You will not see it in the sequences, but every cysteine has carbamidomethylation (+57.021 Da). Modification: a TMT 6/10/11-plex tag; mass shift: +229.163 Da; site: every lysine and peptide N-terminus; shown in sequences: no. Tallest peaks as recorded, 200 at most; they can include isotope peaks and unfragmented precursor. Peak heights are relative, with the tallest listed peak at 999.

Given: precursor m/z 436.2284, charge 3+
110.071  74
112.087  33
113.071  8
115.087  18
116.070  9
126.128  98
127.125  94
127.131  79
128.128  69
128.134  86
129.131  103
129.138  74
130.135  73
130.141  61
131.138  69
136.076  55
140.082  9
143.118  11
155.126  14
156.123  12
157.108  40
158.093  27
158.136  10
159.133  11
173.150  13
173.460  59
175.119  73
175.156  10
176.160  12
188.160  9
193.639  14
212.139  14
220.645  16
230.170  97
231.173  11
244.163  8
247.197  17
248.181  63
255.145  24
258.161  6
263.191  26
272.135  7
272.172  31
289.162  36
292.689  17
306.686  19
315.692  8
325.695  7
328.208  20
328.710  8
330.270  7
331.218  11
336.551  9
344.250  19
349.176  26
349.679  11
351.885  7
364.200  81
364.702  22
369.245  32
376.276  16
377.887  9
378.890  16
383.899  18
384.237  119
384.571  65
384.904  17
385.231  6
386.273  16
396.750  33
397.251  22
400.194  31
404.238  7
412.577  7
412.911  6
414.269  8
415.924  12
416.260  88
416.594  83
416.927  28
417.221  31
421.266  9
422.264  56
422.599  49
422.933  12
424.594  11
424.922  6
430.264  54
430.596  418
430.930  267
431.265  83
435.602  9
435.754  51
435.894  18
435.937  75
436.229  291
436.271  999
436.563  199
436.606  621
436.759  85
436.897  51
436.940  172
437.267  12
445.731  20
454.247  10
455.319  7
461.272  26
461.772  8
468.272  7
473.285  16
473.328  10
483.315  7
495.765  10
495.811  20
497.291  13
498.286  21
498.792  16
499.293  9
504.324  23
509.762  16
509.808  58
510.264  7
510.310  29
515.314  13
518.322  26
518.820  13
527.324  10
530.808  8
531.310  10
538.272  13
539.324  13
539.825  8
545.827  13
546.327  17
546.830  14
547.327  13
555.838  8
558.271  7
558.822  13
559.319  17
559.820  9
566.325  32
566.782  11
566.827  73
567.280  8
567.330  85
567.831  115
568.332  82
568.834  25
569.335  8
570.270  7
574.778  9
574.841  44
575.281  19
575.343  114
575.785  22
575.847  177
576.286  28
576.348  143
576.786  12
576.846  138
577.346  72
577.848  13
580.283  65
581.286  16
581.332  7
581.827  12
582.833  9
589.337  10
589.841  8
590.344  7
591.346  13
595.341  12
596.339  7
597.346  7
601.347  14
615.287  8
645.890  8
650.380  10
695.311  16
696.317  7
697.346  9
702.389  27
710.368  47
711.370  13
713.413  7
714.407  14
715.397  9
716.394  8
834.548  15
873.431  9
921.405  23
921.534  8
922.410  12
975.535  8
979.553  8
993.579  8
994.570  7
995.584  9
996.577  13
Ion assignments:
112.087 immonium R-NH3
126.128 tag reporter
127.125 tag reporter
127.131 tag reporter
128.128 tag reporter
128.134 tag reporter
129.131 tag reporter
129.138 tag reporter
130.135 tag reporter
130.141 tag reporter
131.138 tag reporter
136.076 immonium Y
157.108 y1-H2O
158.093 y1-NH3
175.119 y1
193.639 b1++
230.170 whole tag
231.173 whole tag isotope
272.135 y3-NH3
289.162 y3
306.686 b3++
364.200 b4++
364.702 b4++ isotope
386.273 b1
400.194 y4-NH3
417.221 y4
436.229 precursor+++
436.563 precursor+++ isotope
436.897 precursor+++ 2nd isotope
445.731 b5++
509.762 b6++
510.264 b6++ isotope
538.272 b7++
558.271 b8-NH3++
566.782 b8++
567.280 b8++ isotope
580.283 y5
581.286 y5 isotope
595.341 b3-NH3
695.311 y6
696.317 y6 isotope
710.368 b4-NH3
711.370 b4-NH3 isotope
873.431 b5-NH3
921.405 y8
922.410 y8 isotope
First choice: RPEDYQGGR - 99%
Elemental formula: C52[13C]4H88N17[15N]O18; Monoisotopic mass: 1305.6629 Da; Mass error: +0.4 ppm; Explained intensity: 27%; Bonds covered: 7 of 8; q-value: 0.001; Observed mass: 1305.663 Da; Peptide ends: one end was not made by the enzyme; Residues the ladder does not order: P2-E3

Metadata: The biological material was derived from Homo sapiens. The sample: material: sperm from semen; clinical group: normal. Digested with trypsin. Acquisition details: instrument Orbitrap Fusion, fragmentation HCD.